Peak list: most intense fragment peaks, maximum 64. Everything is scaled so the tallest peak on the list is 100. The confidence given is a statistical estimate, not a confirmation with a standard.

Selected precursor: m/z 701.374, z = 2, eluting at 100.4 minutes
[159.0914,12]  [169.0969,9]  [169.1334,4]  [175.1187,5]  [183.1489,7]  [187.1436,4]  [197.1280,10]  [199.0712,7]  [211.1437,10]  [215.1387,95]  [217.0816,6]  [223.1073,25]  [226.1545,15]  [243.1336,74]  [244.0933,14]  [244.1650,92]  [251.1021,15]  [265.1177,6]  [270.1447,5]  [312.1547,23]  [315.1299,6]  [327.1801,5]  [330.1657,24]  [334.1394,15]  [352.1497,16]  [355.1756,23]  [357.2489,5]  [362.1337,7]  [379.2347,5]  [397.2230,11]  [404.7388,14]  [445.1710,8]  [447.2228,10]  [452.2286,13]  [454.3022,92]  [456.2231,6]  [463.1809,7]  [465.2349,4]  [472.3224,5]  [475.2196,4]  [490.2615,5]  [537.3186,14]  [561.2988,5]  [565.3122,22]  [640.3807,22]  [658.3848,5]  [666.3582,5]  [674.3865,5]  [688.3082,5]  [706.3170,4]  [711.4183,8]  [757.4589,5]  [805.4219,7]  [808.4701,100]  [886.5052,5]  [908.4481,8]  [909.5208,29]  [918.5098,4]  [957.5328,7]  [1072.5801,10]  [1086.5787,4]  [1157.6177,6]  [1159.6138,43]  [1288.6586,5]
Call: LESYTPAWPLPK
Confidence: almost certain, 99%
Monoisotopic mass: 1400.7340 Da
Explained intensity: 82%
Bonds covered: 10 of 11
Species: Ruegeria pomeroyi
Order taken from the database: P11-K12
Fragment annotation: W immonium (159.0914), internal-PA (169.0969), internal-PL-CO (183.1489), internal-ES-H2O (199.0712), internal-PL (211.1437), a2 (215.1387), internal-ES (217.0816), internal-SY-CO (223.1073), y2-H2O (226.1545), b2 (243.1336), y2 (244.1650), internal-SY (251.1021), internal-YT (265.1177), internal-TPA (270.1447), b3-H2O (312.1547), b3 (330.1657), internal-SYT-H2O (334.1394), internal-SYT (352.1497), internal-PAW (355.1756), y3 (357.2489), internal-WPL (397.2230), y7(2+) (404.7388), internal-PAWP (452.2286), y4 (454.3022), internal-TPAW (456.2231), b4-H2O (475.2196), internal-PAWPL (565.3122), y5 (640.3807), y6 (711.4183), y7 (808.4701), y8 (909.5208), y9 (1072.5801), y10 (1159.6138), y11 (1288.6586)

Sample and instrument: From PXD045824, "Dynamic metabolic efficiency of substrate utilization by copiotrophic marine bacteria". The study's record names Alteromonas macleodii and Ruegeria pomeroyi DSS-3. Sample details: strain: DSS-3; material: cells; medium: acetate. Enzymatic digestion was performed using trypsin. Mass spectrometer: Orbitrap Fusion.